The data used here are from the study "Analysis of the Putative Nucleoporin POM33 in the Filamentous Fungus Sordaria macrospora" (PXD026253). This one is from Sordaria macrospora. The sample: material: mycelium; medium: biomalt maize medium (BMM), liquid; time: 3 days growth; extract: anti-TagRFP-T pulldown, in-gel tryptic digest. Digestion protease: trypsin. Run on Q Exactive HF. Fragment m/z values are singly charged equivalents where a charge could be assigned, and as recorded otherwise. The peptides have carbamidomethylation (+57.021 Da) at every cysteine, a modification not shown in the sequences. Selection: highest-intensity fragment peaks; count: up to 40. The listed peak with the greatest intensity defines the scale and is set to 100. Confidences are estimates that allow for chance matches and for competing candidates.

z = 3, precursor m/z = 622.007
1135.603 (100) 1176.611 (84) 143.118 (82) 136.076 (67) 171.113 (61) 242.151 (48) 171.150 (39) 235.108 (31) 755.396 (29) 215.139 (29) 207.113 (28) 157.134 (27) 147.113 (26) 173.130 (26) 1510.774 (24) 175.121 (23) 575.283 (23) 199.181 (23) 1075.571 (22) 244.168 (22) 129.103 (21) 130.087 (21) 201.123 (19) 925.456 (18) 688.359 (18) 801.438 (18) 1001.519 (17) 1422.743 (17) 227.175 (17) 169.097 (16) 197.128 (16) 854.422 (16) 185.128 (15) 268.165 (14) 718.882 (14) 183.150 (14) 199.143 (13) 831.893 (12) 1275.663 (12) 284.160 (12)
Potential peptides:
* GLAISFVTTDQDKEVLK | 99%
Mods: none; Calculated mass: 1862.9989 Da; Cleavages seen: 8 of 16; Order taken from the database: G1-L2, T9-L16
What each peak is:
y1: 147.113
y9: 1075.571
y10: 1176.611
y11: 1275.663
y12: 1422.743
y13^2+: 755.396
b2: 171.113
b3: 242.151
y1-H2O: 129.103
y1-NH3: 130.087
a2: 143.118